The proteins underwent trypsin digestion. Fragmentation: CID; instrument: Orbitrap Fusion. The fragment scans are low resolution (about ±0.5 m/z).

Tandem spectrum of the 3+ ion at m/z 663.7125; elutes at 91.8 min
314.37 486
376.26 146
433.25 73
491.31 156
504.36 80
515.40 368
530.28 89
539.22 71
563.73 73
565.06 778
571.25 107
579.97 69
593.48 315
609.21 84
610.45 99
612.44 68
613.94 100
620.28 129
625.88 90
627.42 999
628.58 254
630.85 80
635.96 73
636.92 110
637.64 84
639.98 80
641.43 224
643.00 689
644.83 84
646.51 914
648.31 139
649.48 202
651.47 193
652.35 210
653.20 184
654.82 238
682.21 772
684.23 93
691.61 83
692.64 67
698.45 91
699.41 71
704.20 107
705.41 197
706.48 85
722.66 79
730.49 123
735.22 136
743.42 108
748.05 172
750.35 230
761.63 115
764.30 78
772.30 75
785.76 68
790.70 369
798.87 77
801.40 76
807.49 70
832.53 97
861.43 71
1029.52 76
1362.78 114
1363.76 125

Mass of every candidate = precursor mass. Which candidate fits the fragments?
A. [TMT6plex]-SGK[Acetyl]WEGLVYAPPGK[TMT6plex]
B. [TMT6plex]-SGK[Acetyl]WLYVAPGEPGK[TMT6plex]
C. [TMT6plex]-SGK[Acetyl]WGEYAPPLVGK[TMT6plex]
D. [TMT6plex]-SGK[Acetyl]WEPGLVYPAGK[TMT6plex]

A, sequence [TMT6plex]-SGK[Acetyl]WEGLVYAPPGK[TMT6plex].

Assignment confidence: 0.99
Fragment annotation:
y4++	314.37
y1+	376.26
y2+	433.25
b7++	515.40
y3+	530.28
b8++	565.06
y4-NH3+	610.45
y4+	627.42
y4+ isotope	628.58
y10++	630.85
b9++	646.51
b10++	682.21
y5+	698.45
b4+ or b11++	730.49
b13++	807.49
y6+	861.43
b7+	1029.52
b10+	1362.78